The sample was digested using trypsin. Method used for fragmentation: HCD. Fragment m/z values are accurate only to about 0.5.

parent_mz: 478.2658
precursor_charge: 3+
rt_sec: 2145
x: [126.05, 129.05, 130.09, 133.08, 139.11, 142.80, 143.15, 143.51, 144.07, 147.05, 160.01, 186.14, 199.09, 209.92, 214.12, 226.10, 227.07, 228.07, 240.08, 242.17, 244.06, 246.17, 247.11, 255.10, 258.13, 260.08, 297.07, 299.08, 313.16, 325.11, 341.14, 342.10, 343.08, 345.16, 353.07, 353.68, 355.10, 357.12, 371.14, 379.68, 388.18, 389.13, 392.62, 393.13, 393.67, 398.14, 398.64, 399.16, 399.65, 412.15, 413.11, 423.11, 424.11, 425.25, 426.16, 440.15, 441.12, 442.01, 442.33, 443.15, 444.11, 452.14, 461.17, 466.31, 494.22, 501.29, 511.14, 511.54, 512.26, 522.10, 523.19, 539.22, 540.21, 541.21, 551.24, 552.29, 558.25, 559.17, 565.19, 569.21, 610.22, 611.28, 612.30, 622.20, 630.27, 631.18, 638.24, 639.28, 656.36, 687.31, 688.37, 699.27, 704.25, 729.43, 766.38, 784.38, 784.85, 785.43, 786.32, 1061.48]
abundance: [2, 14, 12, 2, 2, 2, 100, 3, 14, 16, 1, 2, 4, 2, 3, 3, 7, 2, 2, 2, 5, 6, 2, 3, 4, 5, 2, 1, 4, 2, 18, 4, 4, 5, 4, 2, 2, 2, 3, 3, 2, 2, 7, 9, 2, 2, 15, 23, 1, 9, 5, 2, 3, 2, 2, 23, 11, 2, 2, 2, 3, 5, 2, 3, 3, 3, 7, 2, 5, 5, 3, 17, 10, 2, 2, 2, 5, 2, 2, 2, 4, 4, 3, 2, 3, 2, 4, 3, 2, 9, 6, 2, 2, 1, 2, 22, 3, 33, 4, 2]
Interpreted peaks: y1 +K 147.05, y2 +L 260.08, y4 +QI 501.29, y5 +E 630.27, b2 +KD 244.06, y1-H2O 129.05, b2-H2O 226.10, b2-NH3 227.07, b4-NH3 426.16, b6-NH3 687.31, b7-H2O 785.43, b7-H2O^2+ 393.13, b7-H2O isotope 786.32
Assignment: KDKATC(cam)VEQILK (prob. 95%)
Calculated monoisotopic mass: 1431.7756 Da
Error: +0.0 ppm
Cleavages seen: 5 of 11
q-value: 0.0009
Measured neutral mass: 1431.776 Da
Residues the ladder does not order: K1-D2, K3-V7, Q9-I10